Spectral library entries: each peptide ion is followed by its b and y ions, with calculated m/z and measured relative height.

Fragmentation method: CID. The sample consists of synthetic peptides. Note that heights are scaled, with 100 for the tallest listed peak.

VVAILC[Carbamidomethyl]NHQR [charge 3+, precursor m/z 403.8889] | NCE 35
175.119 <1>(y1) 199.144 <12>(b2) 270.181 <1>(b3) 277.643 <1>(y4^2+) 303.178 <1>(y2)
357.659 <1>(y5^2+) 383.265 <1>(b4) 414.201 <3>(y6^2+) 440.236 <1>(y3) 454.245 <1>(b8^2+)
470.743 <5>(y7^2+) 496.349 <1>(b5) 506.261 <100>(y8^2+) 554.279 <1>(y4) 555.795 <6>(y9^2+)
714.310 <1>(y5) 827.394 <1>(y6)

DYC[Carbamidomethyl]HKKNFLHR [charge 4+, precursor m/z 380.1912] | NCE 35
142.425 <1>(y3^3+) 156.593 <2>(y2^2+) 175.119 <17>(y1) 191.448 <1>(y4^3+) 213.135 <2>(y3^2+)
229.463 <3>(y5^3+) 235.432 <2>(b5^3+) 272.161 <3>(y6^3+) 278.131 <1>(b6^3+) 279.098 <5>(b2)
288.597 <3>(b4^2+) 312.178 <31>(y2) 316.145 <2>(b7^3+) 343.690 <8>(y5^2+) 360.546 <26>(y8^3+)
413.889 <100>(y9^3+) 425.262 <14>(y3) 439.128 <4>(b3) 468.244 <30>(y10^3+) 471.785 <29>(y7^2+)
473.714 <4>(b7^2+) 540.315 <3>(y8^2+) 547.248 <2>(b8^2+) 572.330 <3>(y4) 576.187 <1>(b4)
620.330 <1>(y9^2+) 672.319 <1>(b10^2+) 686.373 <2>(y5) 704.282 <1>(b5) 814.468 <1>(y6)
942.563 <1>(y7)

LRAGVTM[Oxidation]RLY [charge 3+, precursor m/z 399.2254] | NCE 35
171.118 <1>(b3^2+) 182.081 <27>(y1) 226.137 <1>(y3^2+) 249.163 <7>(b5^2+) 270.192 <5>(b2)
295.165 <3>(y2) 299.655 <36>(y4^2+) 299.687 <36>(b6^2+) 341.230 <7>(b3) 350.178 <82>(y5^2+)
373.205 <9>(b7^2+) 398.251 <1>(b4) 399.713 <1>(y6^2+) 428.223 <1>(y7^2+) 451.255 <23>(b8^2+)
451.266 <23>(y3) 463.742 <6>(y8^2+) 497.319 <45>(b5) 507.797 <100>(b9^2+) 541.792 <1>(y9^2+)
598.302 <35>(y4) 598.367 <35>(b6) 699.349 <13>(y5) 745.403 <1>(b7) 798.418 <1>(y6)

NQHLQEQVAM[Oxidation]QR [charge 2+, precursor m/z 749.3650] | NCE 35
243.109 <1>(b2) 303.178 <3>(y2) 380.168 <9>(b3) 450.213 <9>(y3) 493.252 <15>(b4)
503.243 <1>(y8^2+) 521.250 <21>(y4) 620.318 <12>(y5) 621.310 <12>(b5) 628.314 <100>(y10^2+)
692.344 <6>(y11^2+) 877.420 <23>(y7) 878.411 <12>(b7) 977.480 <16>(b8) 1005.478 <44>(y8)
1048.517 <10>(b9) 1118.562 <29>(y9) 1195.552 <4>(b10) 1255.621 <11>(y10) 1323.611 <2>(b11)

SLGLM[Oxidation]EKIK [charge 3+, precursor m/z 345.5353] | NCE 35
147.113 <1>(y1) 201.123 <37>(b2) 258.145 <1>(b3) 259.171 <1>(y4^2+) 260.197 <1>(y2)
332.689 <4>(y5^2+) 371.229 <1>(b4) 388.205 <1>(b7^2+) 388.292 <1>(y3) 389.231 <5>(y6^2+)
417.741 <100>(y7^2+) 444.747 <1>(b8^2+) 474.283 <8>(y8^2+) 517.334 <1>(y4) 518.264 <1>(b5)
647.307 <1>(b6) 664.370 <2>(y5) 775.402 <1>(b7)

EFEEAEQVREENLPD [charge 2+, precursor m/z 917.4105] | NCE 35
277.118 <1>(b2) 344.182 <5>(y3) 406.161 <2>(b3) 458.225 <2>(y4) 486.243 <1>(y8^2+)
535.203 <1>(b4) 587.267 <1>(y5) 606.241 <2>(b5) 624.281 <1>(b10^2+) 650.312 <1>(y11^2+)
688.802 <1>(b11^2+) 714.834 <1>(y12^2+) 716.310 <2>(y6) 735.283 <4>(b6) 745.823 <12>(b12^2+)
802.365 <100>(b13^2+) 850.892 <6>(b14^2+) 852.889 <1>(y14^2+) 863.342 <5>(b7) 872.411 <32>(y7)
962.410 <18>(b8) 971.479 <9>(y8) 1099.538 <7>(y9) 1118.511 <8>(b9) 1228.580 <5>(y10)
1247.554 <4>(b10) 1299.618 <3>(y11) 1376.596 <9>(b11) 1428.660 <1>(y12) 1490.639 <11>(b12)
1557.703 <1>(y13) 1603.724 <99>(b13) 1704.771 <1>(y14)

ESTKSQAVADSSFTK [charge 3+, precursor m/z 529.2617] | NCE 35
198.118 <1>(y3^2+) 217.082 <1>(b2) 248.160 <2>(y2) 285.150 <1>(y5^2+) 318.130 <1>(b3)
331.161 <1>(b6^2+) 342.664 <2>(y6^2+) 366.680 <3>(b7^2+) 378.182 <15>(y7^2+) 395.229 <4>(y3)
416.214 <10>(b8^2+) 427.716 <15>(y8^2+) 446.225 <1>(b4) 451.733 <5>(b9^2+) 463.235 <4>(y9^2+)
482.261 <6>(y4) 509.246 <2>(b10^2+) 533.257 <1>(b5) 552.762 <2>(b11^2+) 569.293 <14>(y5)
570.780 <2>(y11^2+) 596.278 <1>(b12^2+) 634.828 <1>(y12^2+) 661.315 <2>(b6) 669.812 <1>(b13^2+)
684.320 <50>(y6) 685.352 <20>(y13^2+) 720.336 <2>(b14^2+) 728.868 <1>(y14^2+) 732.352 <4>(b7)
755.357 <100>(y7) 831.421 <2>(b8) 854.425 <8>(y8) 925.463 <2>(y9) 1017.485 <1>(b10)
1191.549 <1>(b12)

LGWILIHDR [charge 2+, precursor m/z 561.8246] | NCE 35
171.113 <1>(b2) 175.119 <8>(y1) 270.648 <1>(y4^2+) 290.146 <11>(y2) 327.190 <1>(y5^2+)
357.192 <48>(b3) 383.732 <5>(y6^2+) 417.255 <1>(b7^2+) 427.205 <47>(y3) 470.276 <29>(b4)
476.772 <41>(y7^2+) 505.283 <34>(y8^2+) 540.289 <72>(y4) 583.360 <21>(b5) 653.373 <100>(y5)
696.444 <10>(b6) 766.457 <43>(y6) 833.503 <11>(b7) 948.530 <14>(b8) 952.536 <3>(y7)
1009.558 <2>(y8)

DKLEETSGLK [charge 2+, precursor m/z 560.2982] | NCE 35
244.129 <15>(b2) 253.153 <1>(y5^2+) 260.197 <3>(y2) 308.153 <1>(b5^2+) 317.218 <2>(y3)
357.213 <18>(b3) 382.195 <1>(y7^2+) 404.250 <4>(y4) 430.703 <1>(b8^2+) 438.737 <1>(y8^2+)
486.256 <9>(b4) 487.245 <2>(b9^2+) 502.785 <43>(y9^2+) 505.298 <14>(y5) 615.298 <5>(b5)
634.341 <26>(y6) 716.346 <1>(b6) 763.383 <79>(y7) 803.378 <1>(b7) 860.400 <2>(b8)
876.467 <100>(y8) 973.484 <8>(b9) 1004.562 <1>(y9)

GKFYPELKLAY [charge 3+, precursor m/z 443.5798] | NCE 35
167.100 <1>(b3^2+) 182.081 <25>(y1) 186.124 <3>(b2) 248.631 <1>(b4^2+) 253.118 <3>(y2)
297.158 <26>(b5^2+) 304.194 <15>(y5^2+) 333.192 <1>(b3) 361.679 <73>(b6^2+) 366.202 <2>(y3)
417.242 <37>(y7^2+) 418.221 <26>(b7^2+) 482.269 <2>(b8^2+) 494.297 <28>(y4) 496.255 <45>(b4)
498.774 <3>(y8^2+) 538.811 <12>(b9^2+) 572.308 <3>(y9^2+) 574.329 <100>(b10^2+) 593.308 <3>(b5)
607.381 <59>(y5) 636.355 <1>(y10^2+) 722.351 <10>(b6) 736.424 <8>(y6) 833.477 <2>(y7)
835.435 <5>(b7) 963.530 <1>(b8)

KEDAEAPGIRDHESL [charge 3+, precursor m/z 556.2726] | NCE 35
187.090 <2>(b3^2+) 219.134 <14>(y2) 243.121 <2>(y4^2+) 258.145 <5>(b2) 287.129 <1>(b5^2+)
322.648 <1>(b6^2+) 348.177 <3>(y3) 371.174 <2>(b7^2+) 373.172 <18>(b3) 378.685 <3>(y6^2+)
435.227 <4>(y7^2+) 444.209 <3>(b4) 456.227 <2>(b9^2+) 463.738 <4>(y8^2+) 485.235 <8>(y4)
512.265 <92>(y9^2+) 534.278 <21>(b10^2+) 547.783 <51>(y10^2+) 573.251 <14>(b5) 591.791 <8>(b11^2+)
600.262 <6>(y5) 612.304 <9>(y11^2+) 644.289 <13>(b6) 647.823 <31>(y12^2+) 660.321 <91>(b12^2+)
705.336 <74>(y13^2+) 724.842 <100>(b13^2+) 741.341 <2>(b7) 756.363 <28>(y6) 768.358 <49>(b14^2+)
769.858 <97>(y14^2+) 798.363 <3>(b8) 869.448 <5>(y7) 911.447 <1>(b9) 926.469 <5>(y8)
1023.522 <20>(y9) 1067.548 <1>(b10) 1094.559 <3>(y10) 1182.575 <1>(b11) 1223.601 <1>(y11)
1294.639 <1>(y12) 1448.676 <1>(b13)

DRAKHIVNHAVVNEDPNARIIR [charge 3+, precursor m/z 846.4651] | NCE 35
236.137 <1>(b4^2+) 272.135 <1>(b2) 279.198 <1>(y4^2+) 288.203 <1>(y2) 314.716 <1>(y5^2+)
343.172 <1>(b3) 361.209 <1>(b6^2+) 371.738 <1>(y6^2+) 401.287 <3>(y3) 420.264 <100>(y7^2+)
467.764 <1>(b8^2+) 471.267 <2>(b4) 477.778 <8>(y8^2+) 536.294 <2>(b9^2+) 542.299 <2>(y9^2+)
557.388 <2>(y4) 571.812 <3>(b10^2+) 608.326 <1>(b5) 621.347 <7>(b11^2+) 628.425 <1>(y5)
648.855 <2>(y11^2+) 670.881 <2>(b12^2+) 698.389 <2>(y12^2+) 721.410 <2>(b6) 727.902 <2>(b13^2+)
733.907 <2>(y13^2+) 742.468 <1>(y6) 792.424 <5>(b14^2+) 820.479 <8>(b7) 839.521 <7>(y7)
849.937 <1>(b15^2+) 859.458 <1>(y15^2+) 898.464 <1>(b16^2+) 908.992 <5>(y16^2+) 934.522 <2>(b8)
954.548 <1>(y8) 955.485 <1>(b17^2+) 965.534 <5>(y17^2+) 1034.064 <2>(y18^2+) 1069.054 <2>(b19^2+)
1071.581 <1>(b9) 1083.591 <1>(y9) 1098.111 <3>(y19^2+) 1125.596 <5>(b20^2+) 1133.630 <11>(y20^2+)
1142.618 <1>(b10) 1197.633 <1>(y10) 1211.681 <1>(y21^2+) 1241.686 <1>(b11) 1296.702 <1>(y11)
1340.755 <1>(b12) 1395.770 <1>(y12) 1454.797 <1>(b13) 1466.807 <1>(y13) 1583.840 <6>(b14)
1603.866 <1>(y14) 1698.867 <17>(b15) 1717.909 <1>(y15) 1795.920 <1>(b16)

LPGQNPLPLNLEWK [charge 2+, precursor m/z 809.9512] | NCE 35
268.166 <1>(b3) 333.192 <32>(y2) 396.224 <9>(b4) 462.235 <10>(y3) 510.267 <32>(b5)
555.321 <4>(y9^2+) 575.319 <23>(y4) 607.320 <12>(b6) 612.343 <3>(y10^2+) 676.372 <6>(y11^2+)
689.362 <19>(y5) 720.404 <50>(b7) 753.409 <100>(y13^2+) 817.457 <4>(b8) 899.499 <95>(y7)
930.541 <18>(b9) 1012.583 <10>(y8) 1044.584 <14>(b10) 1109.635 <82>(y9) 1157.668 <11>(b11)
1223.678 <27>(y10) 1286.710 <53>(b12) 1408.758 <7>(y12) 1472.790 <13>(b13) 1505.811 <1>(y13)

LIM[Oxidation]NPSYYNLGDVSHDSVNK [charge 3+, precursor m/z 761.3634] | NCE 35
227.175 <3>(b2) 261.156 <1>(y2) 350.175 <1>(y6^2+) 360.224 <1>(y3) 374.211 <11>(b3)
393.691 <1>(y7^2+) 443.225 <3>(y8^2+) 447.256 <3>(y4) 488.254 <7>(b4) 529.249 <2>(y10^2+)
562.283 <1>(y5) 585.791 <2>(y11^2+) 642.813 <5>(y12^2+) 672.339 <1>(b6) 699.342 <2>(y6)
724.344 <35>(y13^2+) 786.374 <4>(y7) 805.876 <7>(y14^2+) 835.402 <2>(b7) 849.392 <10>(y15^2+)
860.904 <1>(b15^2+) 885.442 <2>(y8) 897.918 <100>(y16^2+) 918.417 <1>(b16^2+) 954.940 <89>(y17^2+)
998.465 <1>(b8) 1000.469 <1>(y9) 1011.467 <1>(b18^2+) 1057.491 <4>(y10) 1068.489 <2>(b19^2+)
1112.508 <2>(b9) 1170.575 <1>(y11) 1225.592 <1>(b10) 1284.618 <1>(y12) 1397.641 <1>(b12)
1447.681 <1>(y13) 1496.709 <1>(b13) 1610.745 <1>(y14) 1794.829 <1>(y16)